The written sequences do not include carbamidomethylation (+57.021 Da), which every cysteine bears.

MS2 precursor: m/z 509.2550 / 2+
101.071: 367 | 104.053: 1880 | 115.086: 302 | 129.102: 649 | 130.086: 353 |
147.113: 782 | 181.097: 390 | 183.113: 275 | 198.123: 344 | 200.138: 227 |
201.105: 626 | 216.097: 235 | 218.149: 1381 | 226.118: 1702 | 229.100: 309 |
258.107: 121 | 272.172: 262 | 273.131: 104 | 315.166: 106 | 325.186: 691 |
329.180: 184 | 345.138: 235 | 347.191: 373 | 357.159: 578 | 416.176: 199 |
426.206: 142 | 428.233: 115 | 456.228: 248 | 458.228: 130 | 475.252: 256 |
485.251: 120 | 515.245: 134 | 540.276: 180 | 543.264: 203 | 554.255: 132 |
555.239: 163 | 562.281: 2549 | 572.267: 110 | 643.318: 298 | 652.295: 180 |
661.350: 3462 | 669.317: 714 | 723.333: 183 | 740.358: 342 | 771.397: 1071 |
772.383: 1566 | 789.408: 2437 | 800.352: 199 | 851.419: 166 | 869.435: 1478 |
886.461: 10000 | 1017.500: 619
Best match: MPQVSQEAK (0.99)
Modified residues: none
Share of listed intensity explained: 92%
Bonds covered: 8 of 8
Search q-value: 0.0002
Measured neutral mass: 1016.495 Da
Fragment assignments:
101.071: 367 = immonium Q | 104.053: 1880 = immonium M | 115.086: 302 = n/a | 129.102: 649 = y1-H2O | 130.086: 353 = y1-NH3 |
147.113: 782 = y1 | 181.097: 390 = n/a | 183.113: 275 = n/a | 198.123: 344 = internal-PQ-CO | 200.138: 227 = y2-H2O |
201.105: 626 = a2 | 216.097: 235 = internal-SQ | 218.149: 1381 = y2 | 226.118: 1702 = internal-PQ | 229.100: 309 = b2 |
258.107: 121 = internal-QE | 272.172: 262 = n/a | 273.131: 104 = y5-NH3²⁺ | 315.166: 106 = internal-QVS | 325.186: 691 = internal-PQV |
329.180: 184 = y3-H2O | 345.138: 235 = internal-SQE | 347.191: 373 = y3 | 357.159: 578 = b3 | 416.176: 199 = internal-SQEA |
426.206: 142 = n/a | 428.233: 115 = a4 | 456.228: 248 = b4 | 458.228: 130 = y4-NH3 | 475.252: 256 = y4 |
485.251: 120 = n/a | 515.245: 134 = n/a | 540.276: 180 = internal-PQVSQ | 543.264: 203 = b5 | 554.255: 132 = n/a |
555.239: 163 = n/a | 562.281: 2549 = y5 | 572.267: 110 = n/a | 643.318: 298 = n/a | 652.295: 180 = n/a |
661.350: 3462 = y6 | 669.317: 714 = internal-PQVSQE | 723.333: 183 = n/a | 740.358: 342 = n/a | 771.397: 1071 = y7-H2O |
772.383: 1566 = y7-NH3 | 789.408: 2437 = y7 | 800.352: 199 = b7 | 851.419: 166 = n/a | 869.435: 1478 = y8-NH3 |
886.461: 10000 = y8 | 1017.500: 619 = parent

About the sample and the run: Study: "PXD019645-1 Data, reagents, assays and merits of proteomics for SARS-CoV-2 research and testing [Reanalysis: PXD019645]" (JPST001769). The proteins were cleaved with trypsin. Run on Orbitrap Fusion Lumos.